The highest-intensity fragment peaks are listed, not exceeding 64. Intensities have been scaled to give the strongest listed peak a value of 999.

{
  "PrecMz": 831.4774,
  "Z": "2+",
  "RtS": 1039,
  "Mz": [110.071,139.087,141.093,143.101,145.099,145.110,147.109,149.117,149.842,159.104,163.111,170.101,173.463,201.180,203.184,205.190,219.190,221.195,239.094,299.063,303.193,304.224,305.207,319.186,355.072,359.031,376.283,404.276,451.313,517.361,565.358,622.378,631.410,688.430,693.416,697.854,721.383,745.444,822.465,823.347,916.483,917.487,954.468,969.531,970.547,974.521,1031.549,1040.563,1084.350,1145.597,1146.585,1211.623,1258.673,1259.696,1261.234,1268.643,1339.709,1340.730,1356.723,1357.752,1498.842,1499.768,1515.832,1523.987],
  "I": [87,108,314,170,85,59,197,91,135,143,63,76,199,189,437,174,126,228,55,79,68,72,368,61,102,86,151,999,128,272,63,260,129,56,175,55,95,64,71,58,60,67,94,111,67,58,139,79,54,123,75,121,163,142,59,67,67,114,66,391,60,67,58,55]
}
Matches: {"[+304.2054]-VINGGSHAGNK[+304.2054]": "99%"}
Error: -4.1 ppm; Measured neutral mass: 1660.940 Da; Peptide ends: one end was not made by the enzyme; Residues the ladder does not order: S6-H7
Peak assignments: imm(H) (110.071) | a1 (376.283) | b1 (404.276) | y1 (451.313) | b2 (517.361) | y2 (565.358) | y3 (622.378) | b3 (631.410) | b4 (688.430) | y4 (693.416) | b5 (745.444) | precursor-H2O 2+ (822.465) | y6 (917.487) | b7 (969.531) | y7 (974.521) | y8 (1031.549) | b8 (1040.563) | y9 (1145.597) | b10 (1211.623) | y10 (1258.673)

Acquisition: The sample under study is from Sus scrofa domesticus. Sample details: run type: fraction series; strain: Duroc x Landrace x Large White crossbred; material: longissimus dorsi skeletal muscle; multiplexed diets: control (1.31% lysine), lysine deficiency (0.83% lysine), lysine rescue, pooled reference; fraction: 14. Digestion enzyme: trypsin. Fragment spectra were generated by HCD and measured on Orbitrap Fusion.